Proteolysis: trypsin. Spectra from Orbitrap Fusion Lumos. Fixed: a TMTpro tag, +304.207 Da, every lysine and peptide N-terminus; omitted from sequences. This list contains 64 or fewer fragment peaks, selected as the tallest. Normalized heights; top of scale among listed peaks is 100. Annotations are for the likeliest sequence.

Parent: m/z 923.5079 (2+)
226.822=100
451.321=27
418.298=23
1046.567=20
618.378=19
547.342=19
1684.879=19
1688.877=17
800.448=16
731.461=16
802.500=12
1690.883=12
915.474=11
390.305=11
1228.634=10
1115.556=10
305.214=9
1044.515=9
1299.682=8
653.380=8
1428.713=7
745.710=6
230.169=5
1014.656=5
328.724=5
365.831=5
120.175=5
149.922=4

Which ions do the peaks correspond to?
- y1, 451.321
- y3, 653.380
- y4, 800.448
- y5, 915.474
- y6, 1044.515
- y7, 1115.556
- y8, 1228.634
- y9, 1299.682
- y10, 1428.713
- b1, 418.298
- b2, 547.342
- b3, 618.378
- b4, 731.461
- b5, 802.500
- b7, 1046.567
- a1, 390.305
- cleaved tag, 305.214

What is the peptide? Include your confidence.
1. IEALAEDFSDK (high)

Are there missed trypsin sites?
Missed cleavages: none.

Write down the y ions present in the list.
y1, y3, y4, y5, y6, y7, y8, y9 and y10.

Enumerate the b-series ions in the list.
b1, b2, b3, b4, b5 and b7.

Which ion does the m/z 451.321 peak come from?
m/z 451.321 is due to y1, that is, the last residue (K), charge 1+.